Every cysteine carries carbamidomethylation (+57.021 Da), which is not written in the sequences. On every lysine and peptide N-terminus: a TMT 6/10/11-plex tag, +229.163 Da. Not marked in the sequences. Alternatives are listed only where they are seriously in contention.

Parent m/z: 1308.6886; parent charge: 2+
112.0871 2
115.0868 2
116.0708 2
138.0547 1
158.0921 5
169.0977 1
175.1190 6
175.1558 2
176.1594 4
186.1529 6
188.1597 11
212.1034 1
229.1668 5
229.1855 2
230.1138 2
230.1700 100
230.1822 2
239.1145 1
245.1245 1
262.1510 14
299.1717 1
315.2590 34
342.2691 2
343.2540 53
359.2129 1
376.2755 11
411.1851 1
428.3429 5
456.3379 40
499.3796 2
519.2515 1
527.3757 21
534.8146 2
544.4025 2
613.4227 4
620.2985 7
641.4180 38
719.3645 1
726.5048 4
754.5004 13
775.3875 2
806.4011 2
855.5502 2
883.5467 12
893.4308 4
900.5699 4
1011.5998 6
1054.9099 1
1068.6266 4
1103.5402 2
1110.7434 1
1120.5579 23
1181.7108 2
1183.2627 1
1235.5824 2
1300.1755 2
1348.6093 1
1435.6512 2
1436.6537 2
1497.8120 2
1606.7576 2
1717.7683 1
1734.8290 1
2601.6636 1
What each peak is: 175.1190 y1 +R, 262.1510 y2 +S, 519.2515 y4 +QE, 620.2985 y5 +T, 719.3645 y6 +V, 806.4011 y7 +S, 893.4308 y8 +S, 1120.5579 y11 +GGL, 1235.5824 y12 +D, 1435.6512 y14 +AE, 343.2540 b1 +I, 456.3379 b2 +L, 527.3757 b3 +A, 641.4180 b4 +N, 754.5004 b5 +L, 883.5467 b6 +E, 1011.5998 b7 +Q, 1068.6266 b8 +G, 1181.7108 b9 +L, 158.0921 y1-17, 245.1245 y2-17, 1103.5402 y11-17, 315.2590 a1, 428.3429 a2, 499.3796 a3, 613.4227 a4, 726.5048 a5, 855.5502 a6, 1300.1755 prec-17^2, 212.1034 internal TQ-18, 230.1138 internal TQ, 299.1717 internal LAN, 112.0871 immonium R-17, 230.1700 whole tag, 1436.6537 y14 iso1
Call: ILANLEQGLAEDGGLSSVTQESR [99%]
Formula: C107[13C]4H187N30[15N]O41
Calculated mass: 2615.3605 Da
Intensity explained: 85%
Species: Mus musculus
Observed mass: 2615.363 Da

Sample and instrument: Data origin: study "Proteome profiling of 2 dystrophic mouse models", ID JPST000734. The sample is from Mus musculus. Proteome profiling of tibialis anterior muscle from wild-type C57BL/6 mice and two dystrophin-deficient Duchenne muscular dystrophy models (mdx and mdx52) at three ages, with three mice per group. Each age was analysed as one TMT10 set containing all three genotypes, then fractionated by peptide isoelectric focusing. Proteins were digested with trypsin. Fragmentation by HCD; spectra measured on Q Exactive.